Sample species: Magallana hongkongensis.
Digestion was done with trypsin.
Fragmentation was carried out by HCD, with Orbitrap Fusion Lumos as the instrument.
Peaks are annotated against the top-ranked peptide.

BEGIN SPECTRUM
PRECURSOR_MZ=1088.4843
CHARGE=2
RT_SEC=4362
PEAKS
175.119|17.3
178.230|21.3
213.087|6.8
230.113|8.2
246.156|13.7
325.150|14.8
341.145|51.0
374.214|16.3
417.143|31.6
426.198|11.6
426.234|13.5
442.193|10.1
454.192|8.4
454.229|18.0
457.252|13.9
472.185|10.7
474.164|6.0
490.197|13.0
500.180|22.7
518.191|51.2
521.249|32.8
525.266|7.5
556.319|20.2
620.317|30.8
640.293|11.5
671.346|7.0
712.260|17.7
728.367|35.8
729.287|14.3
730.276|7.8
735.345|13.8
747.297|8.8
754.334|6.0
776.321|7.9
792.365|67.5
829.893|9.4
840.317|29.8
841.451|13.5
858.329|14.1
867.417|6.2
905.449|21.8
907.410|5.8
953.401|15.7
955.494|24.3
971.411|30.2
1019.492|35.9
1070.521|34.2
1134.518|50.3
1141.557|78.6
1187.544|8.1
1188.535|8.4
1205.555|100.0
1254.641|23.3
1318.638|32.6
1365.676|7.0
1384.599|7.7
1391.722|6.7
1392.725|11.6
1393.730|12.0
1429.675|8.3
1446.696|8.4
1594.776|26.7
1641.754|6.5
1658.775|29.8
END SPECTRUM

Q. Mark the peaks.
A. 175.12 -> y(1), 213.09 -> b(2), 246.16 -> y(2), 341.15 -> internal PDQ, 374.21 -> y(3), 417.14 -> b(4), 442.19 -> internal TPDQ, 454.19 -> b(5)-CH4SO, 454.23 -> internal PDQI, 457.25 -> y(4)-CH4SO, 490.20 -> a(5), 500.18 -> b(5)-H2O, 518.19 -> b(5), 521.25 -> y(4), 525.27 -> internal PDQIA, 556.32 -> y(5)-CH4SO, 620.32 -> y(5), 640.29 -> internal PDQIAD, 671.35 -> y(6)-CH4SO, 712.26 -> b(7)-H2O, 728.37 -> y(7)-CH4SO, 730.28 -> b(7), 735.35 -> y(6), 792.37 -> y(7), 829.89 -> y(15)(2+), 840.32 -> b(8)-H2O, 841.45 -> y(8)-CH4SO, 858.33 -> b(8), 905.45 -> y(8), 907.41 -> b(9)-CH4SO, 953.40 -> b(9)-H2O, 955.49 -> y(9)-CH4SO, 971.41 -> b(9), 1019.49 -> y(9), 1070.52 -> y(10)-CH4SO, 1134.52 -> y(10), 1141.56 -> y(11)-CH4SO, 1187.54 -> y(11)-H2O, 1188.54 -> y(11)-NH3, 1205.56 -> y(11), 1254.64 -> y(12)-CH4SO, 1318.64 -> y(12), 1384.60 -> b(13), 1429.68 -> y(13)-NH3, 1446.70 -> y(13), 1594.78 -> y(15)-CH4SO, 1641.75 -> y(15)-NH3, 1658.78 -> y(15)

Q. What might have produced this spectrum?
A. {"(pyro)-QTGM(ox)TPDQIADNLGDVM(ox)QAR": "99%"}

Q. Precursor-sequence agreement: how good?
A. Against the calculated m/z of 1088.4859, the error is -1.5 ppm.